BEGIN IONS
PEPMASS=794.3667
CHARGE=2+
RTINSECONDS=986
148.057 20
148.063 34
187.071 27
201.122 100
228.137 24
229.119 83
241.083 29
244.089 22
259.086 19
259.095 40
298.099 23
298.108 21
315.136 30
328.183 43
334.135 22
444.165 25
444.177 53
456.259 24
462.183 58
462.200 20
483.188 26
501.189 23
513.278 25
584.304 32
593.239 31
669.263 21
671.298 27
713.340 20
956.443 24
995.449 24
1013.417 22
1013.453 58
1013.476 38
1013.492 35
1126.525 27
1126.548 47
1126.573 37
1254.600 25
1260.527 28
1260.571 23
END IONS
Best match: DIVQGAEDQGIQGEE (0.99)
Modified residues: none | Molecular formula: C64H102N18O29 | Precursor mass error: +8.1 ppm | Backbone bonds with an ion: 11 of 14 | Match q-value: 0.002 | From protein: Golgi integral membrane protein 4 (GOLIM4, O00461) | Location: 489-503 | Organism: Homo sapiens | Precursor neutral mass: 1586.719 Da
Peak identities: 148.063 = y1, 187.071 = int(GE), 201.122 = a2, 228.137 = int(VQ), 229.119 = b2, 244.089 = int(DQ), 259.095 = y2-H2O, 315.136 = int(QGE), 328.183 = b3, 334.135 = y3, 444.177 = y4-H2O, 456.259 = b4, 462.183 = y4, 513.278 = b5, 584.304 = b6, 713.340 = b7, 956.443 = b9, 995.449 = b10-H2O, 1013.453 = b10, 1126.548 = b11, 1254.600 = b12, 1260.527 = y12

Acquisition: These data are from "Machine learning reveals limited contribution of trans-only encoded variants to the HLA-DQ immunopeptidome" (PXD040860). The sample originates from Homo sapiens. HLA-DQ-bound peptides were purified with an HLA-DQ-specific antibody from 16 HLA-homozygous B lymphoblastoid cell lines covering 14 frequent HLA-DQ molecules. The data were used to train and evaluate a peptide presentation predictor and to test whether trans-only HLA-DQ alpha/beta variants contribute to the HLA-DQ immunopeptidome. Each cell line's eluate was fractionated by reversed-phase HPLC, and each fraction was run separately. The sample: run type: fraction series; strain: IHW09063; material: HLA-homozygous B lymphoblastoid cells; medium: RPMI with 15% fetal bovine serum and sodium pyruvate; extract: HLA-DQ-bound peptides (SPVL3 antibody affinity eluate); fraction: RP-HPLC fraction 18. There was no protease digestion in this experiment. The instrument used was TripleTOF 5600.